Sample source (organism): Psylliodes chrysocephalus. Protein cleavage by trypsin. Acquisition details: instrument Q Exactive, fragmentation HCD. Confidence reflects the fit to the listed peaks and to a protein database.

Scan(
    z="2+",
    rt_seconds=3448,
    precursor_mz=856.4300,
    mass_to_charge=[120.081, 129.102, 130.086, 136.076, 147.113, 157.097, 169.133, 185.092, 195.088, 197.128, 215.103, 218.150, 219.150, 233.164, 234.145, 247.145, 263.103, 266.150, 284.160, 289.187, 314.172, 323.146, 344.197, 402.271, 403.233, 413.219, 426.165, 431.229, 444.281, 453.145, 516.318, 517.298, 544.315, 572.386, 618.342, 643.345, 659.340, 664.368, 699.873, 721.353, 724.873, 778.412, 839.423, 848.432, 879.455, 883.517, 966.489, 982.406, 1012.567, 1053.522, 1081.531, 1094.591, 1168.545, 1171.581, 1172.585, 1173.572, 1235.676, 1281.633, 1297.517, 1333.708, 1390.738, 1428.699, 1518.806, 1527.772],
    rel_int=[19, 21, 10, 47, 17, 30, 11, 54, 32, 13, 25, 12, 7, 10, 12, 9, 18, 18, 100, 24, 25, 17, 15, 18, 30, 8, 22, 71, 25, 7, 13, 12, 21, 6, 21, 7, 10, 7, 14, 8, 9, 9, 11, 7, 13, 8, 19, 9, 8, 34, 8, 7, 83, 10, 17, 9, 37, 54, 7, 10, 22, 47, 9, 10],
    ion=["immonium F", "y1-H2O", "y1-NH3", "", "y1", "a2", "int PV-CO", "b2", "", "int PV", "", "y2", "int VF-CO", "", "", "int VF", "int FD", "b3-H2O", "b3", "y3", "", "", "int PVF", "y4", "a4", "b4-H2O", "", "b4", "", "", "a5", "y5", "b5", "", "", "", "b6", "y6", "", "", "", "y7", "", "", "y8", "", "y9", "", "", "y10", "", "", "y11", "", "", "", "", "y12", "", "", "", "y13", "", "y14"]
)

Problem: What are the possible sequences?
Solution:
1. SPVFIDSSTNFDIAAK: confident, 99%
Probable second peptide in the scan: GHQGPAAFLIMASGLDK/2 at m/z 856.94, with b2 195.09, b3 323.15, y7 721.35, y10 1094.59, y14 1390.74, y15 1518.81